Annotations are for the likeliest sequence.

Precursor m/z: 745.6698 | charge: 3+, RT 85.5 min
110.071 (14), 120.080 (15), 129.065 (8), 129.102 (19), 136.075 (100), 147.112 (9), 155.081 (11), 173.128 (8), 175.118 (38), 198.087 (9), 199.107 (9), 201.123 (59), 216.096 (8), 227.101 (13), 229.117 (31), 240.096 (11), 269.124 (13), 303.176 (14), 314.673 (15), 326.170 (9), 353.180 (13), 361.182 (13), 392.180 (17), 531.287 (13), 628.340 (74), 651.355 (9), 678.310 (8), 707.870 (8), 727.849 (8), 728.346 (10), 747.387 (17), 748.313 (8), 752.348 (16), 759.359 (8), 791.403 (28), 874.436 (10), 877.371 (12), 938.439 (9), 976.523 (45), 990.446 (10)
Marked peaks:
y1+: 175.118
y2+: 303.176
y6+: 748.313
y7+: 877.371
y8+: 990.446
y13++: 752.348
b2+: 240.096
b3+: 353.180
imm. Y: 136.075
Peptide call: [Gln->pyro-Glu]-QQIESYPTDSILEDQSDQR
Estimated probability: 0.90
Share of listed intensity explained: 30%
Cleavages seen: 8 of 18
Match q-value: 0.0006
Protein match: SWI/SNF-related matrix-associated actin-dependent regulator of chromatin subfamily B member 1 (SMARCB1, Q12824)
Species: Homo sapiens
Stretches of unproven order: Q1-Q2, E4-Y6, P7-I11, D14-D17
Probably mixed in: DLYANTVLSGGTTM[Oxidation]YPGIADR, charge 3, m/z 744.35; its peaks: b2+ 229.117, y3+ 361.182, b3+ 392.180, y5+ 531.287, y6+ 628.340, b6+ 678.310, y7+ 791.403, y8+ 938.439

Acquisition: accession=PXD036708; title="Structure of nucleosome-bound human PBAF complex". Sample source (organism): Homo sapiens. Conditions of this sample: strain: Expi293F; material: purified recombinant PBAF complex bound to acetylated nucleosome; treatment: DSS cross-linking with ADP-BeF3. Proteins were cut into peptides with trypsin. Which instrument and fragmentation? Q Exactive and HCD.